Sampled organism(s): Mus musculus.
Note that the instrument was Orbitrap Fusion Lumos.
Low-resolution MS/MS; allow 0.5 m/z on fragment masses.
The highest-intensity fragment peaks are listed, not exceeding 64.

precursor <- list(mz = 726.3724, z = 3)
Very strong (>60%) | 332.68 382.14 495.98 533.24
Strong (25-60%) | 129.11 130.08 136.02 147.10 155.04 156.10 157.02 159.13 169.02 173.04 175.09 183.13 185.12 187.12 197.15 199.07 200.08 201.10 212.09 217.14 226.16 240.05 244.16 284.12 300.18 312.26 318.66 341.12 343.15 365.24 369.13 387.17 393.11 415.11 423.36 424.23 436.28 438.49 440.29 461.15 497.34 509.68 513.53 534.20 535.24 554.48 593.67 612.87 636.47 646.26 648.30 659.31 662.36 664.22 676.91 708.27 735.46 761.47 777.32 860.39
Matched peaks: 147.10: y1 +K, 436.28: y4 +GMT, 533.24: y5 +P, 646.26: y6 +L, 761.47: y7 +D, 860.39: y8 +V, 343.15: b2 +VY[+79.9663], 664.22: b5 +SPH, 332.68: b5++, 382.14: b6++ +V, 659.31: b11++, 129.11: y1-H2O, 534.20: y5 13C
Interpretation: VY[+79.9663]SPHVLNLTLVDLPGMTK
How sure: likely
Could also be: VYS[+79.9663]PHVLNLTLVDLPGMTK, unlikely
The fragments leave the site open.
Protein's organism: Mus musculus | Observed mass: 2176.095 Da